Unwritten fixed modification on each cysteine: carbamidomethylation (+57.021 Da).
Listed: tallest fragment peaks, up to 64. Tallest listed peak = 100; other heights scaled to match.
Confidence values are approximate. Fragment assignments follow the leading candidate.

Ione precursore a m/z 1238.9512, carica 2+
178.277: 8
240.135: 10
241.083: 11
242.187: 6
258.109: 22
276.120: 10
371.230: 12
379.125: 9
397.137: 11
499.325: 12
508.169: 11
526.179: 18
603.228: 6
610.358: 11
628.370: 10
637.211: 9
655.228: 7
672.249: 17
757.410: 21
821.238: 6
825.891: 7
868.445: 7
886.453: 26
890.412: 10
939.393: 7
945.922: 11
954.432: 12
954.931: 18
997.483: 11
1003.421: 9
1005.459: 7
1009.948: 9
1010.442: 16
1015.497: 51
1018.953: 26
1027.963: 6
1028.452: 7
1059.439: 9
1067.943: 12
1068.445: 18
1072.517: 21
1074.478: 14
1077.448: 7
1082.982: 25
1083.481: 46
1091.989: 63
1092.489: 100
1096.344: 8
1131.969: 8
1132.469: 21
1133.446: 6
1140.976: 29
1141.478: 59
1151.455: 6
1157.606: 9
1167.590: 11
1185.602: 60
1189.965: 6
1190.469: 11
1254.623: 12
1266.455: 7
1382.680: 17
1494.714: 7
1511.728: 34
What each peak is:
276.120  y(2) +EQ
242.187  b(2) +KL
371.230  b(3) +E
499.325  b(4) +K
628.370  b(5) +E
757.410  b(6) +E
886.453  b(7) +E
1015.497  b(8) +E
1072.517  b(9) +G
1185.602  b(10) +I
258.109  y(2)-H2O
603.228  y(5)-H3PO4
610.358  b(5)-H2O
868.445  b(7)-H2O
997.483  b(8)-H2O
1167.590  b(10)-H2O
1254.623  b(11)-H3PO4
1382.680  b(12)-H3PO4
1511.728  b(13)-H3PO4
1157.606  a(10)
1189.965  precursor-H3PO4 2+
1190.469  precursor-H3PO4 2+ isotope
Interpretation: KLEKEEEEGIS[Phospho]QES[Phospho]S[Phospho]EEEQ (99%)
Formula: C90H148N23O52P3 | Stretches of unproven order: K1-L2, S11-E17, E18-Q19

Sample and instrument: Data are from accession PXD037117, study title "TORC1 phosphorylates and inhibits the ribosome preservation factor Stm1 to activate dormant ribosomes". Species in the dataset: Saccharomyces cerevisiae and Homo sapiens. Cells lysed in guanidine HCl, reduced, alkylated with chloroacetamide, trypsin digested, C18 desalted, Fe(III)-IMAC phosphopeptide enrichment; EASY-nLC 1200 C18 nanoLC, Orbitrap Fusion Lumos DDA with HCD and Orbitrap MS2. Sample details: extract: phosphopeptides (Fe(III)-IMAC enrichment). The peptides were measured on Orbitrap Fusion Lumos.